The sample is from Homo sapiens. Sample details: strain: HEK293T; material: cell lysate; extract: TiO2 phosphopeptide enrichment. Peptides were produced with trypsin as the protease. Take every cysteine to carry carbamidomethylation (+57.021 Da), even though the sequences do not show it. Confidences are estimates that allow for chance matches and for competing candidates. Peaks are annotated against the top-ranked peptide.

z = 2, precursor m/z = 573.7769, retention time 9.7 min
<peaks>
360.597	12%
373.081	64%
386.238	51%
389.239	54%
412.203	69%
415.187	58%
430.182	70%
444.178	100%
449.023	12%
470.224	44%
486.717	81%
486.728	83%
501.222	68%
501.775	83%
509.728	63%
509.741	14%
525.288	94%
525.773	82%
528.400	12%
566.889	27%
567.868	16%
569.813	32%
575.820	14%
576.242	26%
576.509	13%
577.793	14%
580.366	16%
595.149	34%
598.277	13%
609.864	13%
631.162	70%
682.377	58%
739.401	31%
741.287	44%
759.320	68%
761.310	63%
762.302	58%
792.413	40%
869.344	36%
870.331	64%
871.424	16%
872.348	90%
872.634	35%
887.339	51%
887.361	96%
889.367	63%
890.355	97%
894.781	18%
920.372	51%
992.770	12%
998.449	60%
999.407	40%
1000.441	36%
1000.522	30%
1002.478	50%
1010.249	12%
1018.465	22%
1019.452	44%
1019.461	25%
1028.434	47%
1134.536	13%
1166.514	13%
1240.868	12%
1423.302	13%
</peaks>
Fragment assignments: y3 +ELK = 389.239, y5 +Y[+79.9663]E = 761.310, y6 +E = 890.355, y7(2+) +K = 509.728, b3 +KKE = 386.238, b6 +Y[+79.9663]EE = 887.361, b6(2+) = 444.178, b7 +L = 1000.441, y6-H2O = 872.348, y7-NH3(2+) = 501.222, b5-NH3 = 741.287, b6-H2O = 869.344, b6-NH3 = 870.331, int. EY[+79.9663]EE = 631.162
Plausible peptides:
1. KKEY[+79.9663]EELK | 99%
PTMs: phosphorylation on Y4
Formula: C48H80N11O19P
Calculated mass: 1145.5370 Da
Precursor mass error: +2.0 ppm
Explained intensity: 33%
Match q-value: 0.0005
Protein's organism: Homo sapiens
Observed mass: 1145.539 Da
Stretches of unproven order: Y4-E5